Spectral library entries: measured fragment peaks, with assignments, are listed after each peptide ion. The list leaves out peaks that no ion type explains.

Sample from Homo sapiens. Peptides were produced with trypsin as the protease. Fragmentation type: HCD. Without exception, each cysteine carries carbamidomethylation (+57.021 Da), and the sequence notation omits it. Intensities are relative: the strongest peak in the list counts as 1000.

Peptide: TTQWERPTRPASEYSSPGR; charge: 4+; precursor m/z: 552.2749
```text
> ion 668.668: 1000 "y17³⁺"
> ion 702.350: 487 "y18³⁺"
> ion 625.981: 387 "y16³⁺"
> ion 175.109: 152 "a2"
> ion 136.077: 134 "imm. Y"
> ion 329.196: 131 "y3"
> ion 770.887: 131 "b13²⁺"
> ion 503.262: 119 "y5"
> ion 416.229: 88 "y4"
> ion 203.104: 86 "b2"
> ion 563.952: 68 "y15³⁺"
> ion 520.939: 66 "y14³⁺"
> ion 666.329: 57 "y6"
> ion 1050.494: 39 "y10"
> ion 836.916: 38 "y15-NH3²⁺"
> ion 165.102: 37 "y3²⁺"
> ion 185.094: 34 "b2-H2O"
> ion 312.170: 33 "y3-NH3"
> ion 930.452: 31 "b16-H2O²⁺"
> ion 175.121: 28 "y1"
> ion 887.430: 25 "b15-NH3²⁺"
> ion 548.024: 22 "parent-NH3⁴⁺"
> ion 761.877: 22 "b13-H2O²⁺"
```
P(correct): 99%

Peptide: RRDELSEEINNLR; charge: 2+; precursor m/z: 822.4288
```text
> ion 813.917: 1000 "parent-NH3²⁺"
> ion 813.423: 482 "parent-H2O²⁺"
> ion 175.119: 261 "y1"
> ion 313.210: 237 "b2"
> ion 428.237: 203 "b3"
> ion 1216.618: 197 "y10"
> ion 744.376: 194 "y12²⁺"
> ion 1331.646: 176 "y11"
> ion 629.374: 109 "y5"
> ion 758.418: 95 "y6"
> ion 1314.624: 85 "y11-NH3"
> ion 1087.572: 67 "y9"
> ion 157.109: 54 "y1-H2O"
> ion 296.183: 52 "b2-NH3"
> ion 411.212: 50 "b3-NH3"
> ion 735.871: 48 "b12²⁺ 13C"
> ion 735.371: 42 "b12²⁺"
> ion 288.205: 42 "y2"
> ion 997.472: 42 "b8-H2O"
> ion 886.435: 40 "b7"
> ion 259.093: 39 "internal EE"
> ion 358.162: 35 "internal DEL"
> ion 1015.481: 32 "b8"
> ion 385.219: 32 "y3-NH3"
> ion 499.260: 30 "y4-NH3"
> ion 869.416: 29 "b7-NH3"
```
P(correct): 99%